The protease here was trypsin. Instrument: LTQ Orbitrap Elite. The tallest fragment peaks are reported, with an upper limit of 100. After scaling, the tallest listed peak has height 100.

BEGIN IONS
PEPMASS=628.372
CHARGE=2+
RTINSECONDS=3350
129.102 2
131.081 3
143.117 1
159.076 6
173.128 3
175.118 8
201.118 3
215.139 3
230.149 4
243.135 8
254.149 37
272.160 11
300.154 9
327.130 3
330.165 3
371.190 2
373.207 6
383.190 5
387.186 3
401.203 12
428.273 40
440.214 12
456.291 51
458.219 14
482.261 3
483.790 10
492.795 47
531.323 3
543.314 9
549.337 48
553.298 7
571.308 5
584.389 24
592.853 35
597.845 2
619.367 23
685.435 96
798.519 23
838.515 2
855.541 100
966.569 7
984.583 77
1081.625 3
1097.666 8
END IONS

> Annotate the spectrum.
* 175.118 = y1
* 456.291 = y4
* 584.389 = y5
* 685.435 = y6
* 798.519 = y7
* 855.541 = y8
* 428.273 = y8++
* 984.583 = y9
* 492.795 = y9++
* 1097.666 = y10
* 549.337 = y10++
* 592.853 = y11++
* 159.076 = b2
* 272.160 = b3
* 401.203 = b4
* 571.308 = b6
* 1081.625 = b11
* 838.515 = y8-NH3
* 966.569 = y9-H2O
* 483.790 = y9-H2O++
* 254.149 = b3-H2O
* 383.190 = b4-H2O
* 440.214 = b5-H2O
* 553.298 = b6-H2O
* 131.081 = a2
* 373.207 = a4
* 543.314 = a6
* 619.367 = p-H2O++
* 215.139 = int. IT
* 230.149 = int. TK
* 243.135 = int. IE
* 300.154 = int. IEG
* 330.165 = int. SIE
* 387.186 = int. SIEG

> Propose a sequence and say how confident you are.
  ASIEGITKPAIR, almost certain, 99%

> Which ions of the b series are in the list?
b2, b3, b4, b6 and b11.

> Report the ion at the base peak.
Peak m/z 855.541 -> y8: the last 8 residues (GITKPAIR), charge 1+.

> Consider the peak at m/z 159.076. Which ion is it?
That peak, m/z 159.076, is b2: the first 2 residues (AS), charge 1+.